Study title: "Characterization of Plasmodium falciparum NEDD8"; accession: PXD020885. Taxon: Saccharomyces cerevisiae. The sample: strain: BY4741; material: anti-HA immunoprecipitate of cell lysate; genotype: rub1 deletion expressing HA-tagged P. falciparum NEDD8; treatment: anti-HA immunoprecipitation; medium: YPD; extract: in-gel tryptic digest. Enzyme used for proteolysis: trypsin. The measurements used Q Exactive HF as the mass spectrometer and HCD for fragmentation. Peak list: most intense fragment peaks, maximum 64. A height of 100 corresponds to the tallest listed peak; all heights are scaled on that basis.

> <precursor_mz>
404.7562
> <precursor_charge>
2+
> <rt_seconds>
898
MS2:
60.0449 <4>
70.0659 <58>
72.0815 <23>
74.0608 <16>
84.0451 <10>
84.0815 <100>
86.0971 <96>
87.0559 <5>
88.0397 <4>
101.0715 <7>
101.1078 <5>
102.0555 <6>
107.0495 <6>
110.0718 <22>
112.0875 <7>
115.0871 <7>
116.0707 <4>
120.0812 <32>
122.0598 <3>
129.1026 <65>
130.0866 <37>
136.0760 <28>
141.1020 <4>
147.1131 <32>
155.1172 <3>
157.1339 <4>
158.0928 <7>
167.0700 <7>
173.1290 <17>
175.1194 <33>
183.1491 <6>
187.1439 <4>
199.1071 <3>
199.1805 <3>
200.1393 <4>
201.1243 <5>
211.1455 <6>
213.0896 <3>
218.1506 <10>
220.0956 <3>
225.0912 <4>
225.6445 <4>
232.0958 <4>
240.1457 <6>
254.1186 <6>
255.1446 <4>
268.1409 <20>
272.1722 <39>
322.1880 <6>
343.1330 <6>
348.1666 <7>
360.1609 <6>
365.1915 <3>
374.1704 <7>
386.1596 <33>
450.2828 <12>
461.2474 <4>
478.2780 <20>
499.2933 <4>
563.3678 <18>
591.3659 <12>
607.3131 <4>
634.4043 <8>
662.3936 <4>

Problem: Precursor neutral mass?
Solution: In daltons, 807.498, from (m/z − 1.00728) × 2.

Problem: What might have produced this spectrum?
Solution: [-17.0265]-QRPLLAK
Confidence: near certain, 98%
Lower-ranked matches: none

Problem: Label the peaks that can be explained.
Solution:
imm P 70.0659
a(1)+ 84.0451
imm K-NH3 84.0815
imm L/I 86.0971
imm Q 101.0715
imm K 101.1078
imm R-NH3 112.0875
y(1)-H2O+ 129.1026
y(1)-NH3+ 130.0866
y(1)+ 147.1131
y(2)-H2O+ 200.1393
y(2)-NH3+ 201.1243
y(2)+ 218.1506
a(2)+ 240.1457
b(2)+ 268.1409
b(3)-NH3+ 348.1666
b(3)+ 365.1915
a(4)+ 450.2828
b(4)-NH3+ 461.2474
b(4)+ 478.2780
a(5)+ 563.3678
b(5)+ 591.3659
a(6)+ 634.4043
b(6)+ 662.3936